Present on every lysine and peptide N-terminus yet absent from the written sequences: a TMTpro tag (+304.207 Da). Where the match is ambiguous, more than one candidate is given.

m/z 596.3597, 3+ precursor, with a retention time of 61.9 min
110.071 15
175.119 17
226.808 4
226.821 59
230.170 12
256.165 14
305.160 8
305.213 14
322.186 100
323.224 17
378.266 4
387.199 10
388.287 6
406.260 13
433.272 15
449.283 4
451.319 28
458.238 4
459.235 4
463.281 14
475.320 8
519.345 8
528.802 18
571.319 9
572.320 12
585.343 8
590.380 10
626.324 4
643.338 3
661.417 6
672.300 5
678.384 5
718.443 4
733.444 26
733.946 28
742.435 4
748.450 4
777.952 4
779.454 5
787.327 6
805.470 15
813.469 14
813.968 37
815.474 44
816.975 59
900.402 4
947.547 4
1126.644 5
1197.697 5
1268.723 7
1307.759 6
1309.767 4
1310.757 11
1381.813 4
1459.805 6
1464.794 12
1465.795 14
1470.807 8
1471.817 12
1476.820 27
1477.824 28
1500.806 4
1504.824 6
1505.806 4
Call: TLAASGIKDFR - 99%
Elemental formula: C68[13C]14H137N17[15N]4O22
Calculated mass: 1786.0598 Da
Precursor error: -1.4 ppm
Share of listed intensity explained: 33%
Cleavages seen: 8 of 10
Annotated peaks:
| m/z | ion |
|---|---|
| 175.119 | y1 |
| 256.165 | int(LAA) |
| 305.160 | y2-NH3 |
| 305.213 | tag ion |
| 322.186 | y2 |
| 378.266 | a1 |
| 406.260 | b1 |
| 519.345 | b2 |
| 590.380 | b3 |
| 661.417 | b4 |
| 718.443 | int(GIKD) |
| 733.444 | b9++ |
| 733.946 | b9++ 13C |
| 748.450 | b5 |
| 805.470 | b6 |
| 1126.644 | y7 |
| 1197.697 | y8 |
| 1268.723 | y9 |
| 1381.813 | y10 |

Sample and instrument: For digestion, trypsin was used. MS used: Orbitrap Fusion Lumos.